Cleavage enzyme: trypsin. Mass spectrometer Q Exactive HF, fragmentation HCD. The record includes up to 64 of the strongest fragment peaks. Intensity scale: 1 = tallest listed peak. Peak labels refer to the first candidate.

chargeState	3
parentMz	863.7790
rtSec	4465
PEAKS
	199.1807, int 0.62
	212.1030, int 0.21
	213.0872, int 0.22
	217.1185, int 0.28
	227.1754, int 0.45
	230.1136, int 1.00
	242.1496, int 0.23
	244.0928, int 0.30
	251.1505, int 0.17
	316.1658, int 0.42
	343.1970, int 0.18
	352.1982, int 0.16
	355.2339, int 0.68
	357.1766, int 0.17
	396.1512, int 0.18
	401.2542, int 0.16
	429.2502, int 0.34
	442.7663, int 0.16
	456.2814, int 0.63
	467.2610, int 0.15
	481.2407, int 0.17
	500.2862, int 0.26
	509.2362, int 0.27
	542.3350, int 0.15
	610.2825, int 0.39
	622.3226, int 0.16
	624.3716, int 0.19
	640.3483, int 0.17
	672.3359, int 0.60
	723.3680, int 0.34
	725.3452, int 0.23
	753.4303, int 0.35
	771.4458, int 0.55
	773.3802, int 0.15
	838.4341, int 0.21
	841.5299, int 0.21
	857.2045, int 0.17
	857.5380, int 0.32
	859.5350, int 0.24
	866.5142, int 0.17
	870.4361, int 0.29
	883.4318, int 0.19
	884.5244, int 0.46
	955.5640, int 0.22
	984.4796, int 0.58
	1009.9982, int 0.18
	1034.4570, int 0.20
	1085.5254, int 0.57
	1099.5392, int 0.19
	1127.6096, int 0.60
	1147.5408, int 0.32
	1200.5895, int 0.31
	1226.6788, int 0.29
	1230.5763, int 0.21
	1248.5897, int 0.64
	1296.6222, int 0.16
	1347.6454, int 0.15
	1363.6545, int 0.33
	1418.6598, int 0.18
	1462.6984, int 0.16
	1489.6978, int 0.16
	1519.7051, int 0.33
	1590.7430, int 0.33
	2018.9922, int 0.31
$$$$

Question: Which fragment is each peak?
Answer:
- b3, 355.2339
- b4, 456.2814
- a2, 199.1807
- b11, 1127.6096
- b7, 771.4458
- b8, 884.5244
- b2, 227.1754
- internal-PAF, 316.1658
- b7-H2O, 753.4303
- internal-PAFL, 429.2502
- y11, 1363.6545
- y18-H2O, 2018.9922
- y10, 1200.5895
- internal-AGD, 244.0928
- b12, 1226.6788
- y2, 217.1185
- internal-IEEH, 509.2362
- internal-PAFLA, 500.2862
- internal-LAG, 242.1496
- y6, 725.3452
- b9, 955.5640
- y7, 838.4341
- b6, 624.3716
- y9, 1099.5392
- y18-H2O++, 1009.9982
- internal-LQT, 343.1970
- internal-EEH, 396.1512
- internal-LAGD, 357.1766
- internal-EHLT, 481.2407
- b8-H2O, 866.5142
- internal-HLT, 352.1982
- y4, 467.2610

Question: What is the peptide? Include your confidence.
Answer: ILQTPAFLAGDVYTNFIEEHLTP
ID confidence: very strong, 99%

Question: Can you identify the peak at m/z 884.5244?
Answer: The identity of the m/z 884.5244 peak is b8: the first 8 residues (ILQTPAFL), charge 1+.

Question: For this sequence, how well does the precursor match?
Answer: Calculation gives m/z 863.7794, hence an error of -0.4 ppm.

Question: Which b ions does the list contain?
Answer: b2, b3, b4, b6, b7, b8, b9, b11 and b12.